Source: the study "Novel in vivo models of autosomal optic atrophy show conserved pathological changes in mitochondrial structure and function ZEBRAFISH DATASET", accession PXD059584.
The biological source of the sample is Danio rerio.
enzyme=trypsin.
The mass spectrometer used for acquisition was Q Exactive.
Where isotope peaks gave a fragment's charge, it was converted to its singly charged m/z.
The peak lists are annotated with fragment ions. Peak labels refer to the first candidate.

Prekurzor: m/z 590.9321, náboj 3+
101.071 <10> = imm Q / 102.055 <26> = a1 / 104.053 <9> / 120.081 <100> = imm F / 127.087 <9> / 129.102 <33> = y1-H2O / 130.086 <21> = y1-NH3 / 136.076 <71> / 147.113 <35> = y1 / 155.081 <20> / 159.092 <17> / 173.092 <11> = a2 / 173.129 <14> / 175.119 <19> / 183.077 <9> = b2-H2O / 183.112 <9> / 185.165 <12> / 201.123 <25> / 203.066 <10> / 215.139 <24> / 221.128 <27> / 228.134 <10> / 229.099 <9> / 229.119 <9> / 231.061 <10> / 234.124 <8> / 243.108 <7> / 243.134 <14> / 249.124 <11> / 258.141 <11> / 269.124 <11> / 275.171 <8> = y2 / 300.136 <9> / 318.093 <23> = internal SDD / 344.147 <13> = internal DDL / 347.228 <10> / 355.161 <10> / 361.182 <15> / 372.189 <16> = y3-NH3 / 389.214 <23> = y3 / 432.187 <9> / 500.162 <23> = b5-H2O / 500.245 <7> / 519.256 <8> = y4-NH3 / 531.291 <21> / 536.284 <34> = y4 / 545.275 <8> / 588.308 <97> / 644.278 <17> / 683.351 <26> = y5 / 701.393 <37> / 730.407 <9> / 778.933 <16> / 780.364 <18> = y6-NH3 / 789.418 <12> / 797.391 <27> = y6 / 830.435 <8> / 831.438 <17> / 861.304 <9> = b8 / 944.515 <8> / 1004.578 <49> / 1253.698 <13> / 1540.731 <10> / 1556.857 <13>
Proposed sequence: EASDDLDDLNFFNQK
P(correct): 99%
Calculated mass: 1769.7744 Da | Precursor error: +0.0 ppm | Share of listed intensity explained: 38% | Bond coverage: 7 of 14 | Taxon: Danio rerio | Measured neutral mass: 1769.774 Da